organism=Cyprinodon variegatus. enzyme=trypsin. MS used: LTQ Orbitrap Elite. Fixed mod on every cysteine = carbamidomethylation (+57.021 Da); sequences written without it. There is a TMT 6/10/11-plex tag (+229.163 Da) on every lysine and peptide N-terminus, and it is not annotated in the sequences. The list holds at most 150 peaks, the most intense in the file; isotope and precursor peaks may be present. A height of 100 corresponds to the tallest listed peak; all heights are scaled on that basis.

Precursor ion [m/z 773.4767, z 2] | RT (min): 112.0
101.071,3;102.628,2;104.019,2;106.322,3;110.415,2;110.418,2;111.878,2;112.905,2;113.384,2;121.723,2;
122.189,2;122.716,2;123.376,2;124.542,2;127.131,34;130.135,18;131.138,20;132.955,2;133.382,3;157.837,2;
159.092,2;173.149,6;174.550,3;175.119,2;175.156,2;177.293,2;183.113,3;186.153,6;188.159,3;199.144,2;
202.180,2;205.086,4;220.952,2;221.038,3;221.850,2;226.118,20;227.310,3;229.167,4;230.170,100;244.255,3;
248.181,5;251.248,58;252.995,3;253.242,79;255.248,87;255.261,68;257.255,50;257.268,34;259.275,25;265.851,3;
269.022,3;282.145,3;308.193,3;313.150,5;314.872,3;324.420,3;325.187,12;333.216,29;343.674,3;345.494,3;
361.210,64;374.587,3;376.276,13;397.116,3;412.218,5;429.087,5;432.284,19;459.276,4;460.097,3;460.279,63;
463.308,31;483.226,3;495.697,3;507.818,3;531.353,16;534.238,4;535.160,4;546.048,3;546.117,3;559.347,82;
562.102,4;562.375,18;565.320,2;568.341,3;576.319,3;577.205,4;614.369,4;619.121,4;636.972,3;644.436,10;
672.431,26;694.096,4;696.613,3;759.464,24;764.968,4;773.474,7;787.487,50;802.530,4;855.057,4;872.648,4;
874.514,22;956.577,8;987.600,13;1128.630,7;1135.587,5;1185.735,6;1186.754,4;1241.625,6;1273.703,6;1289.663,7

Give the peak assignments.
y1 376.276
y2 463.308
y3 562.375
y5 787.487
y6 874.514
y7 987.600
y9 1185.735
b1 361.210
b2 460.279
b3 559.347
b4 672.431
b5 759.464
a1 333.216
a2 432.284
a3 531.353
a4 644.436
precursor-NH3++ 764.968
precursor++ 773.474
internal SPQ 313.150
internal PQV 325.187
internal SPQV 412.218
imm Q 101.071
intact tag 230.170
tag reporter 127.131
tag reporter 130.135
tag reporter 131.138

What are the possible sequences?
MVVISPQVSK, confident, 99%

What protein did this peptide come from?
Glutamate decarboxylase like 1 (A0A3Q2D713), residues 476 to 485.